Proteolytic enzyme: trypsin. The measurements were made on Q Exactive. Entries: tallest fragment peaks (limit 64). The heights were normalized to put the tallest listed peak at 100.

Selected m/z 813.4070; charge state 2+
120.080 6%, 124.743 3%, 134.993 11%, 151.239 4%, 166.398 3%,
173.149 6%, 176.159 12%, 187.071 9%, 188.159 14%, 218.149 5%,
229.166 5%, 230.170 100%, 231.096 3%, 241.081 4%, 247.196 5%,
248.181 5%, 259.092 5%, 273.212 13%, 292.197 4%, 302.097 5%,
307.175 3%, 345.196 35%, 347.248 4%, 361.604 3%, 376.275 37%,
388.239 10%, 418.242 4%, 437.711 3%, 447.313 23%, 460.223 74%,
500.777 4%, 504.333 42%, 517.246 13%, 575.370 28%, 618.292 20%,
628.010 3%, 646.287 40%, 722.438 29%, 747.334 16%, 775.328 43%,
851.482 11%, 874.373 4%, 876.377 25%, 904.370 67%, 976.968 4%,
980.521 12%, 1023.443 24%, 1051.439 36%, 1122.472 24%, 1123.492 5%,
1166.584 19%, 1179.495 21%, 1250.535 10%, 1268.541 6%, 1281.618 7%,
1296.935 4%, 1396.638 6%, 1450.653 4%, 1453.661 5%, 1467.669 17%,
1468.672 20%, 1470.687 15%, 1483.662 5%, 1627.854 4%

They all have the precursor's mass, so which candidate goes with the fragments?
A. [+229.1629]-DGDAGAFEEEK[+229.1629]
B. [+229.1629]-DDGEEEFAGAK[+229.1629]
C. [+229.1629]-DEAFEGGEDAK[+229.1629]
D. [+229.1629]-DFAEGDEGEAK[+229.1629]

Candidate B: [+229.1629]-DDGEEEFAGAK[+229.1629].

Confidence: almost certain
Explained peaks: y1 at 376.275, y2 at 447.313, y3 at 504.333, y4 at 575.370, y5 at 722.438, y6 at 851.482, y7 at 980.521, y9 at 1166.584, y10 at 1281.618, b1 at 345.196, b2 at 460.223, b3 at 517.246, b4 at 646.287, b5 at 775.328, b6 at 904.370, b7 at 1051.439, b8 at 1122.472, b9 at 1179.495, b10 at 1250.535, a4 at 618.292, a5 at 747.334, a6 at 876.377, a7 at 1023.443, GE internal at 187.071, EE-28 internal at 231.096, EE-18 internal at 241.081, EE internal at 259.092, DGE internal at 302.097, immonium F at 120.080, intact tag at 230.170